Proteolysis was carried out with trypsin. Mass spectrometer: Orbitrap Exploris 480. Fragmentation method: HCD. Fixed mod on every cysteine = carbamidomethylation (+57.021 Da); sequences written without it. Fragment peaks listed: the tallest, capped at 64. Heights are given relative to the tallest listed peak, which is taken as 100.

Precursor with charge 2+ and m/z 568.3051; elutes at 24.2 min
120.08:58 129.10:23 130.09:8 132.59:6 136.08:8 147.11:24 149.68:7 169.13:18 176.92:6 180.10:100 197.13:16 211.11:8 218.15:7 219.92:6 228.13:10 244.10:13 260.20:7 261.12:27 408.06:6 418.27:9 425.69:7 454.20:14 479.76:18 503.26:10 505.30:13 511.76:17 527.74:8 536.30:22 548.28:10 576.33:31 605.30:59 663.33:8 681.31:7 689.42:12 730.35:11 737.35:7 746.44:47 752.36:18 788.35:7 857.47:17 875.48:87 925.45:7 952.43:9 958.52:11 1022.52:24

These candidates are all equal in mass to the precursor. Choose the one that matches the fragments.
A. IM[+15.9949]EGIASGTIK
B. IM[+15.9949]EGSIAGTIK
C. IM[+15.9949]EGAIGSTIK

A

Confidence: 99%
Fragment matches: y1-H2O = 129.10; y1-NH3 = 130.09; y1 = 147.11; b2-CH4SO = 197.13; y2 = 260.20; b2 = 261.12; y4 = 418.27; y10-CH4SO++ = 479.76; y10-NH3++ = 503.26; y5 = 505.30; y10++ = 511.76; precursor-CH4SO++ = 536.30; y6 = 576.33; y7 = 689.42; y8 = 746.44; y9-H2O = 857.47; y9 = 875.48; y10-CH4SO = 958.52; y10 = 1022.52